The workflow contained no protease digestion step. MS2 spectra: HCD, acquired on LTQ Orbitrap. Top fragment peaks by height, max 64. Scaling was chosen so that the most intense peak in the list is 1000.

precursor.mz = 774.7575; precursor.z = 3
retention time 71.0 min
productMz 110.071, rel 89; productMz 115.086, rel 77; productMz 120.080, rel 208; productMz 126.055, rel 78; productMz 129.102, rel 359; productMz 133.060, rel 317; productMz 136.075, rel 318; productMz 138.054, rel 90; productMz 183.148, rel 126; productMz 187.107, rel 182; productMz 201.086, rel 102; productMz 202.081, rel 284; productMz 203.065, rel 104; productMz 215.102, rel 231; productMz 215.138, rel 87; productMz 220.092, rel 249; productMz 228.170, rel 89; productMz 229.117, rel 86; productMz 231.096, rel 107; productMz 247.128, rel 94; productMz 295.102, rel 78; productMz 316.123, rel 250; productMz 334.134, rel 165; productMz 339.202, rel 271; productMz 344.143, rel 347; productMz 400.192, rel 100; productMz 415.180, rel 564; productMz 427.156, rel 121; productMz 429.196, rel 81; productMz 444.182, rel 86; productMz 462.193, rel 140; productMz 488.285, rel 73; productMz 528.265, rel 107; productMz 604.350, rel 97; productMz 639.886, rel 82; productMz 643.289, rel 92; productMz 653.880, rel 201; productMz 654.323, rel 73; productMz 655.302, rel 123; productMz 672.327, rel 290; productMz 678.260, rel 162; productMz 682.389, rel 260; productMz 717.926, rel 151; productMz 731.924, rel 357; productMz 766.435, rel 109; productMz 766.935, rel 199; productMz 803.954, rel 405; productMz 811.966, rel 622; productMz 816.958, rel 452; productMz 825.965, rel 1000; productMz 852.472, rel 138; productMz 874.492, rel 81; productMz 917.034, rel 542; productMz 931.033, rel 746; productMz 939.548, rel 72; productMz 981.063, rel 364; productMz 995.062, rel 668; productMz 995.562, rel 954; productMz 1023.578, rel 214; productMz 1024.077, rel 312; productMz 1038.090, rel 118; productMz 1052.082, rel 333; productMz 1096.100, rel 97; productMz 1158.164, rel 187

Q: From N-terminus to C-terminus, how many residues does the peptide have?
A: 23 residues long.

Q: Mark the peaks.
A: 133.060 = y1, 187.107 = int VS, 202.081 = y2-H2O, 203.065 = y2-NH3, 220.092 = y2, 229.117 = int DL, 316.123 = y4-H2O, 334.134 = y4, 339.202 = int LPQ, 400.192 = b4, 444.182 = y5-H2O, 462.193 = y5, 604.350 = b11^2, 653.880 = b12^2, 654.323 = y7-H2O, 655.302 = y7-NH3, 672.327 = y7, 682.389 = b13^2, 731.924 = b14^2, 766.435 = b15-H2O^2, 766.935 = b15-NH3^2, 816.958 = b16-H2O^2, 825.965 = b16^2, 852.472 = b8-NH3, 874.492 = b17^2, 931.033 = b18^2, 995.062 = b19^2, 995.562 = b19^2 isotope, 1023.578 = b20^2, 1024.077 = b20^2 isotope, 1052.082 = b21^2

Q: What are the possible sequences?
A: AGRDLSRLPQLVGVSTPLQGGSN [near certain]

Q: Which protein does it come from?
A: Beta-1,4-galactosyltransferase 1 (B4GALT1, P15291), residues 43 to 65.

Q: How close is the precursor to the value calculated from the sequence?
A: Against the calculated m/z of 774.7557, the error is +2.4 ppm.

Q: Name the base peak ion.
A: Identity of m/z 825.965: b16^2 - the first 16 residues (AGRDLSRLPQLVGVST), charge 2+.

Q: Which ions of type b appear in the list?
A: b4, b11, b12, b13, b14, b16, b17, b18, b19, b20 and b21.